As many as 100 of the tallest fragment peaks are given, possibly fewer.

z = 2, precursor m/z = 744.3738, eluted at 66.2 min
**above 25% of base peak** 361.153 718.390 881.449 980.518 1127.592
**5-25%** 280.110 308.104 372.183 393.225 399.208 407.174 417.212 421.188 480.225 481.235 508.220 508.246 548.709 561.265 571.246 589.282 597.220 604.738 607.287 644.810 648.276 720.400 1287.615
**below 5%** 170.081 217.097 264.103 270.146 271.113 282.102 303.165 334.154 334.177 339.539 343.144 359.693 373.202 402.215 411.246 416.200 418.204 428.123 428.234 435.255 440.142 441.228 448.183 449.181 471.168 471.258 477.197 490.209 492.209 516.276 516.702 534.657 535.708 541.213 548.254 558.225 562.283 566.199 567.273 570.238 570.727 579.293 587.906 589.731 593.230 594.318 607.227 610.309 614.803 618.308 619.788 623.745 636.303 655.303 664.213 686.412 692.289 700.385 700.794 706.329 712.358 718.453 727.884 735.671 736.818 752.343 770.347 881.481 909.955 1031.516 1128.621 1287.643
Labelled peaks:
| m/z | ion |
|---|---|
| 881.449 | y7+ |
| 718.390 | y6+ |
| 980.518 | y8+ |
| 1127.592 | y9+ |
| 361.153 | b3+ |
| 308.104 | int C[+57.0215]F |
| 508.220 | b4+ |
| 407.174 | int C[+57.0215]FV |
| 280.110 | int C[+57.0215]F-CO |
| 589.282 | b5-H2O+ |
| 393.225 | y3+ |
| 508.246 | y4+ |
| 1287.615 | y10+ |
| 607.287 | b5+ |
| 421.188 | int LC[+57.0215]F |
| 480.225 | a4+ |
| 570.238 | int C[+57.0215]FVY |
| 490.209 | b4-H2O+ |
| 343.144 | b3-H2O+ |
| 752.343 | b6-H2O+ |
| 579.293 | a5+ |
| 359.693 | y6++ |
| 770.347 | b6+ |
| 441.228 | y7++ |
| 700.385 | y6-H2O+ |
Top candidate: SLC[+57.0215]FVYPLDFAR [99%]
PTMs: carbamidomethylation on C3 | Error: +3.5 ppm | Intensity explained: 63% | Bond coverage: 7 of 11 | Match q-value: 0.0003 | Specificity: one end was not made by the enzyme | Order not fixed by the main ion series: S1-L2, P7-L8, F10-R12

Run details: The sample was taken from Homo sapiens. FreeStyle 293-F lysates; anti-FLAG (or streptavidin) enrichment on AssayMap Bravo; reduction, alkylation, trypsin/Lys-C digest; nanoElute C18 80 min gradient on timsTOF Pro, DDA-PASEF and DIA-PASEF; Mascot search and Skyline quantification. Sample details: strain: FreeStyle 293-F; material: cells; treatment: vehicle (DMSO); time: 10 min. The digestion used trypsin.